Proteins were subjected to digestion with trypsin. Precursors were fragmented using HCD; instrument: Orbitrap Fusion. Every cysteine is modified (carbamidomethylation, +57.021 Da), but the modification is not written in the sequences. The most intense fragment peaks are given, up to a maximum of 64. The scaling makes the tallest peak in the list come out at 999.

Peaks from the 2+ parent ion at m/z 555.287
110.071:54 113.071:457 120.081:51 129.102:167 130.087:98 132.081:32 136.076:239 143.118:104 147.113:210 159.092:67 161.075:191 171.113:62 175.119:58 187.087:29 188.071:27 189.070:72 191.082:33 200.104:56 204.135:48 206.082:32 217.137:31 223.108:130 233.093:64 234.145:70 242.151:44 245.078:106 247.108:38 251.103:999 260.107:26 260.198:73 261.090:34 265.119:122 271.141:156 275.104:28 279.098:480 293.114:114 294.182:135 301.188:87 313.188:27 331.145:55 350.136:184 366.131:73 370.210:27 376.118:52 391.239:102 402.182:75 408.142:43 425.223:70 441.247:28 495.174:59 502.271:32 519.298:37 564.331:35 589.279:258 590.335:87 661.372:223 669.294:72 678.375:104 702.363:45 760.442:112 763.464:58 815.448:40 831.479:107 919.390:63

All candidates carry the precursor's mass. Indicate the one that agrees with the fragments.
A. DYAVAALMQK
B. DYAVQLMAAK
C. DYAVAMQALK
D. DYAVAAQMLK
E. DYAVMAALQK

Best fit: D
Totals of matched b and y ions: 8 for A, 6 for B, 8 for C, 10 for D and 6 for E.

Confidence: almost certain, 99%
Assigned peaks: 129.102 y1-H2O, 130.087 y1-NH3, 136.076 immonium Y, 143.118 int AV-CO, 147.113 y1, 171.113 int AV, 200.104 int AQ, 242.151 int AVA, 251.103 a2, 260.107 int QM, 260.198 y2, 261.090 b2-H2O, 271.141 int AAQ, 279.098 b2, 313.188 int AVAA, 331.145 int AQM, 350.136 b3, 370.210 int VAAQ, 391.239 y3, 402.182 int AAQM, 502.271 y4-NH3, 519.298 y4, 590.335 y5, 661.372 y6, 760.442 y7, 831.479 y8